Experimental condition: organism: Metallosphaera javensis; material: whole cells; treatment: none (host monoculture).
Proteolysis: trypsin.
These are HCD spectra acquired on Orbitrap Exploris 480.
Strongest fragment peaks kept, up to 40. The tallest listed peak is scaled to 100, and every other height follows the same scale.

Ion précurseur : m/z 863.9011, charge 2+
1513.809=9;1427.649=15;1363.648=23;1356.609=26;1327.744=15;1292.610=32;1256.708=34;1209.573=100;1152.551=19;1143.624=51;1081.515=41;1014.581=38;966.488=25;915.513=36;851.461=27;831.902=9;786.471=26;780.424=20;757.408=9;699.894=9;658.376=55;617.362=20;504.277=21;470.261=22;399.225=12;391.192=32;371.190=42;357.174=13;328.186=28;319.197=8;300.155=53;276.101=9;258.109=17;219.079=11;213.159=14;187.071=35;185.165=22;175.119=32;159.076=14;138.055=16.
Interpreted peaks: 175.119 is y1, 391.192 is y3, 504.277 is y4, 617.362 is y5, 780.424 is y6, 851.461 is y7, 966.488 is y8, 1081.515 is y9, 1152.551 is y10, 1209.573 is y11, 1356.609 is y12, 1427.649 is y13, 187.071 is b2, 300.155 is b3, 371.190 is b4, 1292.610 is y12-CH4SO, 1363.648 is y13-CH4SO, 159.076 is a2, 831.902 is parent-CH4SO²⁺, 219.079 is int. AM[+15.9949], 276.101 is int. AM[+15.9949]G
What it could be:
1) DALAM[+15.9949]GADDAYLITDR | 0.99
Formula: C72H115N19O28S | Monoisotopic mass: 1725.7880 Da | Precursor error: -0.2 ppm | Explained intensity: 58% | Observed mass: 1725.788 Da